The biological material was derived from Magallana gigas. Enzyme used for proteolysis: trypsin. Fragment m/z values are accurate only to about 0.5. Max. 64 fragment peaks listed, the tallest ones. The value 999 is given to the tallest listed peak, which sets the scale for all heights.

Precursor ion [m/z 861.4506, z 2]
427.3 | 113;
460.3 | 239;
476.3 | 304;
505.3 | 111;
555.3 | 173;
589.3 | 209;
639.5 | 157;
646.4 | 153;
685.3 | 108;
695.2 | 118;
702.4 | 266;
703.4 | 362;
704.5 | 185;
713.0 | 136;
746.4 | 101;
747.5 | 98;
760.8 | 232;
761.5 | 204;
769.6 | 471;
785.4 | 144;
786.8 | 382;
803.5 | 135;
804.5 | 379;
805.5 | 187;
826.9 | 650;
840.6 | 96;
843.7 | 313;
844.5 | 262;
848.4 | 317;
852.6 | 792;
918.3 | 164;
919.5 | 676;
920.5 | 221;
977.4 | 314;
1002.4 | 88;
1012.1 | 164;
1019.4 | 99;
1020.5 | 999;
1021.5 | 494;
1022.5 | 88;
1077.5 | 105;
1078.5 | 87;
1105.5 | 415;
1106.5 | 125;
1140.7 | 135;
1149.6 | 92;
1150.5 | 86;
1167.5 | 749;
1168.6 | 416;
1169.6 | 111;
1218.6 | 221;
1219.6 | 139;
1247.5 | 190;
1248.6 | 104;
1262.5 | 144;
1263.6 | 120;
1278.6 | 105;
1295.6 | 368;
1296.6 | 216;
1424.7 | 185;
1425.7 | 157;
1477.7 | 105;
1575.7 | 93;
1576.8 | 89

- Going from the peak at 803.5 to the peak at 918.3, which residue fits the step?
  The two peaks differ by 114.8; this matches aspartate (D), residue mass 115.0.

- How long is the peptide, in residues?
  Its length is 15 residues.

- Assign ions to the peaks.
  460.3 is y(4) | 589.3 is y(5) | 703.4 is y(6) | 804.5 is y(7) | 919.5 is y(8) | 1020.5 is y(9) | 1167.5 is y(10) | 1295.6 is y(11) | 1424.7 is y(12) | 713.0 is y(12)++ | 769.6 is y(13)++ | 427.3 is b(4) | 555.3 is b(5) | 702.4 is b(6) | 803.5 is b(7) | 918.3 is b(8) | 1019.4 is b(9) | 1262.5 is b(11) | 1575.7 is b(14) | 1278.6 is y(11)-NH3 | 685.3 is b(6)-NH3 | 785.4 is b(7)-H2O | 1002.4 is b(9)-NH3 | 852.6 is precursor-H2O++ | 704.5 is y(6) isotope | 805.5 is y(7) isotope | 920.5 is y(8) isotope | 1021.5 is y(9) isotope | 1168.6 is y(10) isotope | 1263.6 is b(11) isotope | 1296.6 is y(11) isotope | 1425.7 is y(12) isotope | 1576.8 is b(14) isotope

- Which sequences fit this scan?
  IAIEQFTDTNESLLK
Confidence: 99%